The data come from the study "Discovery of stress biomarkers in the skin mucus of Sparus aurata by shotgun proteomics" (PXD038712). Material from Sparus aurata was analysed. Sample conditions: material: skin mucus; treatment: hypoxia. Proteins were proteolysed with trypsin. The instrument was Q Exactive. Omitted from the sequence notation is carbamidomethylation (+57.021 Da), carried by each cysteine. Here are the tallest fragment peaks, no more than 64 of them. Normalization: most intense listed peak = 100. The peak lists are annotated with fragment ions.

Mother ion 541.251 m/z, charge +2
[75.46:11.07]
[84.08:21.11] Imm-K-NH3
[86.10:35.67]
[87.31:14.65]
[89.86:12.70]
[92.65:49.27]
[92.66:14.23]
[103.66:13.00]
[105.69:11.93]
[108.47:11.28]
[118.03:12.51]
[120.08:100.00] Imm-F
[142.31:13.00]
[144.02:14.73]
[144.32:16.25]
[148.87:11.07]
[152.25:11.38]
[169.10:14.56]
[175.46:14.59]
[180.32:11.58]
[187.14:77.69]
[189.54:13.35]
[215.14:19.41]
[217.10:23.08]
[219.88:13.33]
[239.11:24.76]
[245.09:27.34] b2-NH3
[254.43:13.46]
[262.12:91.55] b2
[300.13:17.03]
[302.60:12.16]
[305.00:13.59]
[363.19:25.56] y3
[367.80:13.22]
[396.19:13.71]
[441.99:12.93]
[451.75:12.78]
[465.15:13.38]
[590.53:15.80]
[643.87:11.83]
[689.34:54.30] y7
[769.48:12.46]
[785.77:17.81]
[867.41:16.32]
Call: FNMPASAESK
Match confidence: high
PTMs: none
Bonds covered: 3 of 9
From protein: SAP domain containing ribonucleoprotein (sarnp, A0A671UZD7)
Protein positions: 115-124
Residues whose order the peaks leave open: F1-N2, P4-A7, E8-K10